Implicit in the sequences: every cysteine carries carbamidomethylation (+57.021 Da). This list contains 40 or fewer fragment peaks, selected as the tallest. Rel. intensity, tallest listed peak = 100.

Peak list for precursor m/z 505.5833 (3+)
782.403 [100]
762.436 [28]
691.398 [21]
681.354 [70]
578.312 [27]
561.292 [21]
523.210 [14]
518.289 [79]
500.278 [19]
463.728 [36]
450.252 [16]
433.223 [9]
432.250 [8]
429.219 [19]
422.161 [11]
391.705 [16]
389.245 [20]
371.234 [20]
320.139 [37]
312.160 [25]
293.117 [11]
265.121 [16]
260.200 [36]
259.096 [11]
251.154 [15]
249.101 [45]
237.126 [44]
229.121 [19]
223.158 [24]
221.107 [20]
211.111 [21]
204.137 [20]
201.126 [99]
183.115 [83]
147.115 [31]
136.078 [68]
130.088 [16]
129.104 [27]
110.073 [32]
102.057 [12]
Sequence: HIGED(-18.01)GYTVEVEGK (0.15) or HIGEDGYT(-18.01)VEVEGK (0.15) or HIGE(-18.01)DGYTVEVEGK (0.05) or another sequence or form (0.65)
Precursor neutral mass: 1513.728 Da
Labelled peaks for the leading candidate:
782.403 [100] none
762.436 [28] none
691.398 [21] none
681.354 [70] none
578.312 [27] none
561.292 [21] y5
523.210 [14] none
518.289 [79] none
500.278 [19] none
463.728 [36] none
450.252 [16] none
433.223 [9] none
432.250 [8] y4
429.219 [19] none
422.161 [11] none
391.705 [16] none
389.245 [20] none
371.234 [20] none
320.139 [37] none
312.160 [25] none
293.117 [11] none
265.121 [16] none
260.200 [36] none
259.096 [11] none
251.154 [15] b2
249.101 [45] none
237.126 [44] none
229.121 [19] none
223.158 [24] a2
221.107 [20] none
211.111 [21] none
204.137 [20] y2
201.126 [99] none
183.115 [83] none
147.115 [31] y1
136.078 [68] imm Y
130.088 [16] y1-NH3
129.104 [27] y1-H2O
110.073 [32] imm H
102.057 [12] imm E

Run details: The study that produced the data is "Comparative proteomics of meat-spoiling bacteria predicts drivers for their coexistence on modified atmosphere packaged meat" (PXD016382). Experimental condition: material: bacterial cells; medium: meat simulation medium; time: exponential growth phase. The enzyme used for digestion was trypsin. Setup: Q Exactive HF-X, HCD.